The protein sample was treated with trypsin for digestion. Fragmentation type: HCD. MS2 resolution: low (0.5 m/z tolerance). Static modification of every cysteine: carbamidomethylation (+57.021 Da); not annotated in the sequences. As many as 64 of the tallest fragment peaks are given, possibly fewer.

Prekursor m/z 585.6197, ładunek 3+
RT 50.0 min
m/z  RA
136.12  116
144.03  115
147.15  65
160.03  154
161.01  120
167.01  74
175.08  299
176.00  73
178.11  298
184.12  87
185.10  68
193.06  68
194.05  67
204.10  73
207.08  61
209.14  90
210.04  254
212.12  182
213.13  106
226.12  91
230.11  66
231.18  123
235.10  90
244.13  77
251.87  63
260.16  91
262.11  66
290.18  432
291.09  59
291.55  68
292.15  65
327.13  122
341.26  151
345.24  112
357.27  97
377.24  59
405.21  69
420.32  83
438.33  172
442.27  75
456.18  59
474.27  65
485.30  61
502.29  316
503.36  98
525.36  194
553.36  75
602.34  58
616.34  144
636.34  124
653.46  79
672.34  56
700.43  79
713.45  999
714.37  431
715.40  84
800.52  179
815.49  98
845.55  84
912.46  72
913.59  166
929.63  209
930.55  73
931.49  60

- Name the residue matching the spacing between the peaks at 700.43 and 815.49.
  The two peaks differ by 115.06; this matches aspartate (D), residue mass 115.03.

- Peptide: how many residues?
  The peptide has 15 residues.

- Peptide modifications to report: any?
  No, there is none to report.

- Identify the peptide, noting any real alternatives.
  #1 KHSTVFDNLPNPDDR (very high, 99%)

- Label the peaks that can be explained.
    175.08 y1
  290.18 y2
  405.21 y3
  502.29 y4
  251.87 y4^2+
  616.34 y5
  713.45 y6
  357.27 y6^2+
  553.36 b5
  700.43 b6
  815.49 b7
  929.63 b8
  485.30 y4-NH3
  912.46 b8-NH3
  525.36 a5
  503.36 y4 13C
  714.37 y6 13C
  930.55 b8 13C

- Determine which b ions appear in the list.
  b5, b6, b7 and b8.

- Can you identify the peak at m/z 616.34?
  The annotation at m/z 616.34 is y5, which stands for the last 5 residues (NPDDR), charge 1+.

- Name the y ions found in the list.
  y1, y2, y3, y4, y5 and y6.